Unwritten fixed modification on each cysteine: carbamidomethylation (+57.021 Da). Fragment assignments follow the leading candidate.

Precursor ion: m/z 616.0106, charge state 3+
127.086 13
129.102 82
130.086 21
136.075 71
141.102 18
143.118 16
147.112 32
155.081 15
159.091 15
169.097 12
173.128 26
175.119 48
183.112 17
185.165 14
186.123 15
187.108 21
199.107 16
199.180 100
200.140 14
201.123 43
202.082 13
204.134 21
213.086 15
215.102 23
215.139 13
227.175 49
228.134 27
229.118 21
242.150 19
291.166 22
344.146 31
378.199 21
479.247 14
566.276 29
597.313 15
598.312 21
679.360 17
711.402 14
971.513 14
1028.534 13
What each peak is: none
First choice: unknown
Precursor neutral mass: 1845.010 Da

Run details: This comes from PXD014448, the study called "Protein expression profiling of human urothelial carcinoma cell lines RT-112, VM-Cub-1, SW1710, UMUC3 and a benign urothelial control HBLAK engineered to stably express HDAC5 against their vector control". Source organism: Homo sapiens. Cells lysed in urea/thiourea/CHAPS buffer, proteins stacked in acrylamide gel, in-gel trypsin digestion; label-free LC-MS on Ultimate 3000 RSLC with 2 h gradient and Q Exactive Plus, data-dependent top10; MaxQuant LFQ. Sample conditions: strain: UM-UC-3; material: cultured cells; genotype: empty vector control; health: urothelial carcinoma; medium: DMEM GlutaMAX with 10% fetal calf serum. Enzyme used for proteolysis: trypsin. Fragmentation used: HCD.